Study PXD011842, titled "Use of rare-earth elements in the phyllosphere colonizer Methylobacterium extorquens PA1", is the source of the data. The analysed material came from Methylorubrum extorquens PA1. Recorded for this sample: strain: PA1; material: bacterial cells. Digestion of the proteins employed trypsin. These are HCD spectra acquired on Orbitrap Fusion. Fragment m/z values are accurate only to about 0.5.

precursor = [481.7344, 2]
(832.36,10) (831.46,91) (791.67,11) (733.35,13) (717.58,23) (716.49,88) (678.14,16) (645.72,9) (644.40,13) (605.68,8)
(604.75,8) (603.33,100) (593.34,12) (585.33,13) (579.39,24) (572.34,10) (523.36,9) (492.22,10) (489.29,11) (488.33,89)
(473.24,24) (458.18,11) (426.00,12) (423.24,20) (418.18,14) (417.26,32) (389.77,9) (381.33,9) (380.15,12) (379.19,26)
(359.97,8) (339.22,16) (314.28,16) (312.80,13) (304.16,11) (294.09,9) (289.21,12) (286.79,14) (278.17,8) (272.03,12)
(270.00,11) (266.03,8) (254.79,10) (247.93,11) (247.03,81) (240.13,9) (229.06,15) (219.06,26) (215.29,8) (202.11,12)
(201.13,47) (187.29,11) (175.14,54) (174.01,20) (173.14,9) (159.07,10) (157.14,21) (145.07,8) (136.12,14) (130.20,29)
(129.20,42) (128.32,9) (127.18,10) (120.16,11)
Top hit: MDLDALER - secure
Modified residues: none
Mass error: +0.4 ppm
Intensity explained: 50%
Protein: Phenylalanine--tRNA ligase alpha subunit (pheS, A0A2N9AUF0)
Position in protein: 1-8
Precursor neutral mass: 961.454 Da
Stretches of unproven order: none
Fragment ions: 157.14 = y1-H2O, 175.14 = y1, 219.06 = a2, 229.06 = b2-H2O, 247.03 = b2, 304.16 = y2, 417.26 = y3, 488.33 = y4, 489.29 = y4 M+1, 585.33 = y5-H2O, 603.33 = y5, 716.49 = y6, 717.58 = y6 M+1, 831.46 = y7, 832.36 = y7 M+1